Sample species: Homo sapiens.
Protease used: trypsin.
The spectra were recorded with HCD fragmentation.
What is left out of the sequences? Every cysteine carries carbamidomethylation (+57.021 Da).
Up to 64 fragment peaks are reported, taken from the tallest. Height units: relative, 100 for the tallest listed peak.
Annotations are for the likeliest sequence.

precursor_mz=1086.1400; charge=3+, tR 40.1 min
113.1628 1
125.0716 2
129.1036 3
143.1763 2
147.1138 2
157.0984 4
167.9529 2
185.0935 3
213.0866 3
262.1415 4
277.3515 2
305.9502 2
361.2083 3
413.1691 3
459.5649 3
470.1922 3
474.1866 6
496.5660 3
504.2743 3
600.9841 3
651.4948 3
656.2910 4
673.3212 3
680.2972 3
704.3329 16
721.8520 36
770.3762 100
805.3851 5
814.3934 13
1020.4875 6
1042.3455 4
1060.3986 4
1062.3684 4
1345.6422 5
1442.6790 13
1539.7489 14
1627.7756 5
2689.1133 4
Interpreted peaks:
147.1138: y1
262.1415: y2
361.2083: y3
704.3329: y6
805.3851: y7
1345.6422: y12
673.3212: y12^2+
1442.6790: y13
721.8520: y13^2+
1539.7489: y14
770.3762: y14^2+
474.1866: b4
129.1036: y1-H2O
213.0866: b2-H2O
157.0984: int. GV
185.0935: int. SP
413.1691: int. EPDA
470.1922: int. EQDP
ID: TEQDPNCSEPDAEGVSPPPVESQTPMDVDK via the M+1 peak - low; else TEQDPN(+0.98)CSEPDAEGVSPPPVESQTPMDVDK - very low
Protein: Homeobox protein PKNOX1 (PKNOX1, P55347); Neutral mass: 3255.398 Da (M+1 peak)